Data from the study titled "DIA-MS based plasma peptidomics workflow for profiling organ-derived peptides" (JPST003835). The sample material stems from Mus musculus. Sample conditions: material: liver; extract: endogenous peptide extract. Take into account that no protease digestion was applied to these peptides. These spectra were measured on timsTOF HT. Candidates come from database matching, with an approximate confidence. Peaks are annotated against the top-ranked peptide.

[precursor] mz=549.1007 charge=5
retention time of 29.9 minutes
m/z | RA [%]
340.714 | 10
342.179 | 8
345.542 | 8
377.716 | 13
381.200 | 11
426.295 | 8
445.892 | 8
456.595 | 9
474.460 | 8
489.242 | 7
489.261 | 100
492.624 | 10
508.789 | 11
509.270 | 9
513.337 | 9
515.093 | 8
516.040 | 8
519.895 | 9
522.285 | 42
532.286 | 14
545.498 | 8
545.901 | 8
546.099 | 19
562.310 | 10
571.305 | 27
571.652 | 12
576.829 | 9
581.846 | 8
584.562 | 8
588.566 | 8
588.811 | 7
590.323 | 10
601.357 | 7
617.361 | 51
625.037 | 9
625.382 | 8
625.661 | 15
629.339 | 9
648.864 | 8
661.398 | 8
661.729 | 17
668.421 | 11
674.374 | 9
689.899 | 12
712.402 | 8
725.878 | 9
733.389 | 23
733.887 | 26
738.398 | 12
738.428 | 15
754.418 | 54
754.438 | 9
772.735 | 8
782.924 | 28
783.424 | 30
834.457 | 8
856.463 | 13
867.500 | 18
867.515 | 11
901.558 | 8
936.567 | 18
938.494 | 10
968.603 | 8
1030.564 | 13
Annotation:
b13^3	489.261
y6	754.418
y5	617.361
b14^3	522.285
b14^2+i	783.424
b14^2	782.924
b15^3	571.305
b13^2+i	733.887
b13^2	733.389
y7	867.500
b16^3	625.661
y6^2	377.716
b15^2	856.463
y8	1030.564
b9-NH3^2	508.789
int HSR	381.200
b10-NH3^2	590.323
y20^3	772.735
p-H2O^5	545.498
b3	426.295
Possible peptides:
* LRRPPGREAYPGDVFYLHSRLLE: 0.90
Modifications: none; Molecular formula: C125H193N37O33; Calculated mass: 2740.4562 Da; Error: +4.0 ppm; Intensity explained: 54%; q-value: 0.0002; From protein: ATP synthase F(1) complex subunit alpha, mitochondrial (Atp5f1a, Q03265); Position in protein: 328-350; Measured neutral mass: 2740.467 Da; Order not shown by the fragments: L1-R3, P4-D13, S19-E23